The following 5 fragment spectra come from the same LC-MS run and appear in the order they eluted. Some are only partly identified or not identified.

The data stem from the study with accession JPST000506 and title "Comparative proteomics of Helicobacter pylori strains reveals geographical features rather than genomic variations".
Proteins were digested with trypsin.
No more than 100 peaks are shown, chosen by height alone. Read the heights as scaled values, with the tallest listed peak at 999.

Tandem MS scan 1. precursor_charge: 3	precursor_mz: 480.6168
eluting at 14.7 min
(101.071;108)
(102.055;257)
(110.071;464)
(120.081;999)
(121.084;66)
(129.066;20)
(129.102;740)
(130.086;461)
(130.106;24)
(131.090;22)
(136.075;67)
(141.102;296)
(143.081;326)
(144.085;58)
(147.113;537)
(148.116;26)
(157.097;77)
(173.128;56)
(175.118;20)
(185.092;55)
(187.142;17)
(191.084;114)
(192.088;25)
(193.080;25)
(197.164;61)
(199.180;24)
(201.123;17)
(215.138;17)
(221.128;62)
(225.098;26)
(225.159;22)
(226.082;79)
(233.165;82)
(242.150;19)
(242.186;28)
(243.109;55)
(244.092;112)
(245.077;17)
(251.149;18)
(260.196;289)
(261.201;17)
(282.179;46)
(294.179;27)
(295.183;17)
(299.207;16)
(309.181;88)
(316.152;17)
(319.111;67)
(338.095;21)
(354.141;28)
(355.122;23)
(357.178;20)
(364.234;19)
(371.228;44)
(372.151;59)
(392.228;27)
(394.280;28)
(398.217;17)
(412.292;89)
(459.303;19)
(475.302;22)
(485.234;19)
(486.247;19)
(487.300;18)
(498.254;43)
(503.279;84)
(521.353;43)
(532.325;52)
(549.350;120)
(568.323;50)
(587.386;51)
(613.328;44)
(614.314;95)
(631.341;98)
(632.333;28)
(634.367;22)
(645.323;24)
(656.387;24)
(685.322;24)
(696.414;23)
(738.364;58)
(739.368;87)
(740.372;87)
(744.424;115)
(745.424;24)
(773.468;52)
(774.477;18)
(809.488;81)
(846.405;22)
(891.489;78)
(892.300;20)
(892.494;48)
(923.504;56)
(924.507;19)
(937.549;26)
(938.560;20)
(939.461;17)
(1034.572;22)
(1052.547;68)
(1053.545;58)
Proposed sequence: K(cam)LIHFLQNELK
Confidence: 40%
Alternatives: (cam)-KLIHFLQNELK, 30%; something unlisted, 30%
The doubt is over which residue is modified.
Assigned peaks for the leading candidate:
y1: 147.113
y2: 260.196
y4: 503.279
y5: 631.341
y6: 744.424
y7: 891.489
b2: 299.207
b3: 412.292
b4: 549.350
b5: 696.414
y1-H2O: 129.102
y1-NH3: 130.086
y2-H2O: 242.186
y3-H2O: 371.228
y5-H2O: 613.328
y5-NH3: 614.314
b2-NH3: 282.179
b2-H2O^2: 141.102
b3-H2O: 394.280
b4-NH3: 532.325
b8-NH3: 1034.572
a4: 521.353
int. NE-H2O: 226.082
int. LQ: 242.150
int. QN: 243.109
int. NE: 244.092
int. IH: 251.149
int. QNE-H2O: 354.141
int. NEL: 357.178
int. LIH: 364.234
int. QNE: 372.151
int. IHF: 398.217
int. LQNE: 485.234
immonium Q: 101.071
immonium E: 102.055
immonium H: 110.071
immonium F: 120.081
immonium F+i: 121.084
y1-H2O+i: 130.106
y1-NH3+i: 131.090
y1+i: 148.116
y2+i: 261.201
y6+i: 745.424
y7+i: 892.494

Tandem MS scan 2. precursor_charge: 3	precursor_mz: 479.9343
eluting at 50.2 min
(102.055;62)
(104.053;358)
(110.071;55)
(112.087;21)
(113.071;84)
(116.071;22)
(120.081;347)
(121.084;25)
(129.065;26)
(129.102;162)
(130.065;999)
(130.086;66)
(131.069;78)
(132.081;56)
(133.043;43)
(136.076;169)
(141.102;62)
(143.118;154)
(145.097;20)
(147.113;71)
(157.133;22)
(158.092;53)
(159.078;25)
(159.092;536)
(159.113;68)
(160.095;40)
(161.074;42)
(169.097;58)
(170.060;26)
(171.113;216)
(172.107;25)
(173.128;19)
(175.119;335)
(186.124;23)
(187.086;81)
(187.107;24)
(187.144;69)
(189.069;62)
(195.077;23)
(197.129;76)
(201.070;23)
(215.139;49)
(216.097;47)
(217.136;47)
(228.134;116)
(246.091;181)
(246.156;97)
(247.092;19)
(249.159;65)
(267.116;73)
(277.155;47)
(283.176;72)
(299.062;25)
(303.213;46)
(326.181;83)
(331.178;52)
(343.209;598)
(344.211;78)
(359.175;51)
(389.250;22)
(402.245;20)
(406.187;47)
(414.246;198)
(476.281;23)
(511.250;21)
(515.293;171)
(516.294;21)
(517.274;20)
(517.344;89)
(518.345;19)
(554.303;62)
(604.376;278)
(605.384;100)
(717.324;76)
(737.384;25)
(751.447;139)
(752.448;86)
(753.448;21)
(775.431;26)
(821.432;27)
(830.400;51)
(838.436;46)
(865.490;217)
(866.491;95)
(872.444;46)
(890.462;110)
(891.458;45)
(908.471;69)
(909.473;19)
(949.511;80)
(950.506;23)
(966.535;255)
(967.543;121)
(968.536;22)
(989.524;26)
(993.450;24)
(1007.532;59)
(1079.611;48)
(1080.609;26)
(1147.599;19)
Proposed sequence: LGGMLTNFSTIRK
Confidence: 99%
Modifications: none; Precursor error: +0.1 ppm; Bonds covered: 10 of 12; Order not shown by the fragments: L1-G2, T10-I11
Assigned peaks:
y1: 147.113
y2: 303.213
y4: 517.344
y5: 604.376
y6: 751.447
y7: 865.490
y8: 966.535
y9: 1079.611
b2: 171.113
b3: 228.134
b4: 359.175
y1-H2O: 129.102
y1-NH3: 130.086
y8-NH3: 949.511
a2: 143.118
a4: 331.178
int. GGM: 246.091
immonium M: 104.053
immonium R-NH3: 112.087
immonium F: 120.081
immonium F+i: 121.084
int. GGM+i: 247.092
y4+i: 518.345
y5+i: 605.384
y6+i: 752.448
y6+2i: 753.448
y7+i: 866.491
y8+i: 967.543
y9+i: 1080.609

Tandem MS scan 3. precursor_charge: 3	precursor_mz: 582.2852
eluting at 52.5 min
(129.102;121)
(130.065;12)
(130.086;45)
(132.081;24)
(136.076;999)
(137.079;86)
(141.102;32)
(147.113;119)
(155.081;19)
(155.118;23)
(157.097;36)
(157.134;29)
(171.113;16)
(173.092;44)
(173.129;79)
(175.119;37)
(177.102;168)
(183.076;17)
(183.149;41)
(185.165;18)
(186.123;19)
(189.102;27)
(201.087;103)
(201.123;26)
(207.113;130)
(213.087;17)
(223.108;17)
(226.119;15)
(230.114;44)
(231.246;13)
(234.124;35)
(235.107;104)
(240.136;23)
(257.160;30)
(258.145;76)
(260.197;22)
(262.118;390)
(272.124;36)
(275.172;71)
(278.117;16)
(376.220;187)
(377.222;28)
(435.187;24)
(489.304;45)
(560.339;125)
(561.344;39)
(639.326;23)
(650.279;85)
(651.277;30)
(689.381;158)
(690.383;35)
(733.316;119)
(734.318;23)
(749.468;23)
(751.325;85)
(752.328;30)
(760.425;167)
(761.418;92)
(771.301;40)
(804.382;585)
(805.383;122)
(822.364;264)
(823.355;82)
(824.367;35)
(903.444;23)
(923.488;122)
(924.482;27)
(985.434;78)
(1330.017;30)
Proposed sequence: (cam)-KSDFDTAYAEALTQK
Confidence: 50%
Alternatives: K(cam)SDFDTAYAEALTQK, 15%; KSDFD(cam)TAYAEALTQK, 10%; KSD(cam)FDTAYAEALTQK, 10%; something unlisted, 15%
The doubt is over which residue is modified.
Assigned peaks for the leading candidate:
y1: 147.113
y2: 275.172
y3: 376.220
y4: 489.304
y5: 560.339
y6: 689.381
y7: 760.425
y8: 923.488
b1: 186.123
b5: 650.279
b6: 751.325
b7: 822.364
b8: 985.434
y1-H2O: 129.102
y1-NH3: 130.086
y2-H2O: 257.160
y2-NH3: 258.145
b6-H2O: 733.316
int. TA-H2O: 155.081
int. TA: 173.092
int. AE-H2O: 183.076
int. AE: 201.087
int. AY-CO: 207.113
int. TQ: 230.114
int. AY: 235.107
int. AEA: 272.124
int. FDTA: 435.187
immonium Y: 136.076
immonium Y+i: 137.079
y3+i: 377.222
y5+i: 561.344
b5+i: 651.277
y6+i: 690.383
b6-H2O+i: 734.318
b6+i: 752.328

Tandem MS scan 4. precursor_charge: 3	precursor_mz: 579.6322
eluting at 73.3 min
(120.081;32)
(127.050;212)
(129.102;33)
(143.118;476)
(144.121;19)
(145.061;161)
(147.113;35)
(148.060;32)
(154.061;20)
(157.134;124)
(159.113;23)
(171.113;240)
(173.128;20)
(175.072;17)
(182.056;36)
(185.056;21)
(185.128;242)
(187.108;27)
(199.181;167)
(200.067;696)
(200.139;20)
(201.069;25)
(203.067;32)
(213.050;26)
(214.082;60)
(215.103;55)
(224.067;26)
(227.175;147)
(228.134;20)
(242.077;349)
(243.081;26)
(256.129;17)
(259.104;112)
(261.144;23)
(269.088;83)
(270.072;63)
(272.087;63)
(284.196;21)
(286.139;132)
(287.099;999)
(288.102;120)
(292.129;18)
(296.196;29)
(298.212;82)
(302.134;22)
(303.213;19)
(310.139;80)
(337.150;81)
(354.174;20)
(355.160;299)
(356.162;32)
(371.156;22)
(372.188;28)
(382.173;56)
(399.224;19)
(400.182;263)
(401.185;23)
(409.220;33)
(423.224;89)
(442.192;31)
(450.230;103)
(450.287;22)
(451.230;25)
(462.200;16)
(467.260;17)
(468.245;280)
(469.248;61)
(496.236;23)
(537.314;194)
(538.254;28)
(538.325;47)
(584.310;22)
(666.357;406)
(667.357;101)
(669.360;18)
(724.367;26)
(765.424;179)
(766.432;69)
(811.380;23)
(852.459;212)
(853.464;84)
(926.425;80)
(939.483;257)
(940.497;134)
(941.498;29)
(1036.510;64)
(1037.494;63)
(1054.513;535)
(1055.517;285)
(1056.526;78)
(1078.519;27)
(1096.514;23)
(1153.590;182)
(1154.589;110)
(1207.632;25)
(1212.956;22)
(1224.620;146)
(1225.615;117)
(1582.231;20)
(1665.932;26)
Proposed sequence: D(cam)NLIAVDSSVESFRK
Confidence: 35%
Alternatives: (cam)-DNLIAVDSSVESFRK, 30%; something unlisted, 35%
The doubt is over which residue is modified.
Assigned peaks for the leading candidate:
y1: 147.113
y2: 303.213
y3: 450.287
y4: 537.314
y5: 666.357
y6: 765.424
y7: 852.459
y8: 939.483
y9: 1054.513
y10: 1153.590
y11: 1224.620
y12^2: 669.360
b2: 287.099
b3: 400.182
b5: 584.310
y1-H2O: 129.102
y9-H2O: 1036.510
y9-NH3: 1037.494
b2-H2O: 269.088
b2-NH3: 270.072
b3-H2O: 382.173
b4-NH3: 496.236
a1: 145.061
a2: 259.104
a3: 372.188
int. AV-CO: 143.118
int. IA-CO: 157.134
int. SV-CO: 159.113
int. AV: 171.113
int. SS: 175.072
int. DS-H2O: 185.056
int. IA: 185.128
int. SV: 187.108
int. LI-CO: 199.181
int. NL-CO: 200.139
int. DS: 203.067
int. VD: 215.103
int. LI: 227.175
int. NL: 228.134
int. IAV: 284.196
int. AVD: 286.139
int. LIA: 298.212
int. VDS: 302.134
int. IAVD: 399.224
immonium F: 120.081
int. AV-CO+i: 144.121
b2+i: 288.102
b3+i: 401.185
y5+i: 667.357
y6+i: 766.432
y7+i: 853.464
y9+i: 1055.517
y9+2i: 1056.526
y10+i: 1154.589
y11+i: 1225.615

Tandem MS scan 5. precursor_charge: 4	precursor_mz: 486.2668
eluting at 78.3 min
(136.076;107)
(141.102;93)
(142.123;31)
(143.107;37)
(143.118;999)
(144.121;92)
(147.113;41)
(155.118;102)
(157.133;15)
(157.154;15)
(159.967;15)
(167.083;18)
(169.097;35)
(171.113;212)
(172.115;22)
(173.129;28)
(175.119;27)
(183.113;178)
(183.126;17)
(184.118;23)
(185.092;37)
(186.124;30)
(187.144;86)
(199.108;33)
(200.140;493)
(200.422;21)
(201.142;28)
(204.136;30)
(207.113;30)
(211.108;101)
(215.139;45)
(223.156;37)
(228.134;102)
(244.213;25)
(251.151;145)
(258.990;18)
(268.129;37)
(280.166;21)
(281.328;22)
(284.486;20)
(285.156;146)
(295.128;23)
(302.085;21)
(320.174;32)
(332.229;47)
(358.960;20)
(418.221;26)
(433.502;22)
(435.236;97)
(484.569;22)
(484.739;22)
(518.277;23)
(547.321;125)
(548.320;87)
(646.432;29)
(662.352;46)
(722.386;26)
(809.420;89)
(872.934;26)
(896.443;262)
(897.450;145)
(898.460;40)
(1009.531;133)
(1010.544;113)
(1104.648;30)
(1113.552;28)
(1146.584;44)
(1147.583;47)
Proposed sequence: GLNITPSIHLSFDSQK(cam)K
Confidence: 65%
Alternatives: GLNITPSIHLSFDSQKK(cam), 10%; something unlisted, 25%
The doubt is over which residue is modified.
Assigned peaks for the leading candidate:
y1: 147.113
y2: 332.229
y4: 547.321
y4^3: 183.113
y5: 662.352
y6: 809.420
y7: 896.443
y8: 1009.531
y9: 1146.584
y12^2: 722.386
b2: 171.113
b3: 285.156
b3-NH3: 268.129
a2: 143.118
int. PS-H2O: 167.083
int. PS: 185.092
int. IT-CO: 187.144
int. TP: 199.108
int. LN-CO: 200.140
int. IT: 215.139
int. IH-CO: 223.156
int. LN: 228.134
int. IH: 251.151
int. PSIH: 435.236
int. PSIHL: 548.320
a2+i: 144.121
b2+i: 172.115
int. LN-CO+i: 201.142
y7+i: 897.450
y7+2i: 898.460
y9+i: 1147.583